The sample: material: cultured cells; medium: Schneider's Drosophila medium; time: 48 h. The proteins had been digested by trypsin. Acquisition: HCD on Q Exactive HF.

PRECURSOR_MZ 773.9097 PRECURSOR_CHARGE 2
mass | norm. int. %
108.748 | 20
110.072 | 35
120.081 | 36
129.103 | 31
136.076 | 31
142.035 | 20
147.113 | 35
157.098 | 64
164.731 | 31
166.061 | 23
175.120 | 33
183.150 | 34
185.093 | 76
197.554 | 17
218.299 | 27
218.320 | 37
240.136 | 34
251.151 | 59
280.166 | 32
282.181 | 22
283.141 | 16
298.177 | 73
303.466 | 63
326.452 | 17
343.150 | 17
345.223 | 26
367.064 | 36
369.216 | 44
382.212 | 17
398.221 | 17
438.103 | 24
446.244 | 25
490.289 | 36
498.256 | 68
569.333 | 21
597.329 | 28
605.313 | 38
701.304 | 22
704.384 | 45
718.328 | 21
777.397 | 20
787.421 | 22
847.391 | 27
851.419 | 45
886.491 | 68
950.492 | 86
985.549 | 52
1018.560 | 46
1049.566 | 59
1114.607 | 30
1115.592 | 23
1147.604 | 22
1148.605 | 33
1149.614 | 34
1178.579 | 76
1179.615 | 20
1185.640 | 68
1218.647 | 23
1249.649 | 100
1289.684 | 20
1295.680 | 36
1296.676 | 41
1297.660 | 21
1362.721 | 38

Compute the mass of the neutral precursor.
1545.805 Da [(m/z − 1.00728) × 2].

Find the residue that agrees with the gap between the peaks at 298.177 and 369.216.
The spacing of 71.039 matches alanine (A), whose residue mass is 71.037.

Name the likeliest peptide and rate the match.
{"SPIAEVVM[Oxidation]VDTLEK": "firm, 99%"}

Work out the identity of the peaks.
1249.65 is y11; 950.49 is y8; 1178.58 is y10; 185.09 is b2; 298.18 is b3; 886.49 is y8-64; 498.26 is b5; 1185.64 is y11-64; 157.10 is a2; 1049.57 is y9; 704.38 is y6; 851.42 is y7; 369.22 is b4; 605.31 is y5; 1362.72 is y12; 490.29 is y4; 147.11 is y1; 280.17 is b3-18; 129.10 is y1-18; 1114.61 is y10-64; 597.33 is b6; 787.42 is y7-64; 282.18 is int(PIA); 569.33 is a6

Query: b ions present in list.
b2, b3, b4, b5 and b6.

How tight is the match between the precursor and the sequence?
Theoretical m/z 773.9053; mass error +5.7 ppm.

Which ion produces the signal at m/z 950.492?
The signal at m/z 950.492 is annotated y8: the last 8 residues (VMVDTLEK), charge 1+.

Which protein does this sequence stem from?
Low molecular weight phosphotyrosine protein phosphatase 1 (primo-1, P82890), residues 16 to 29.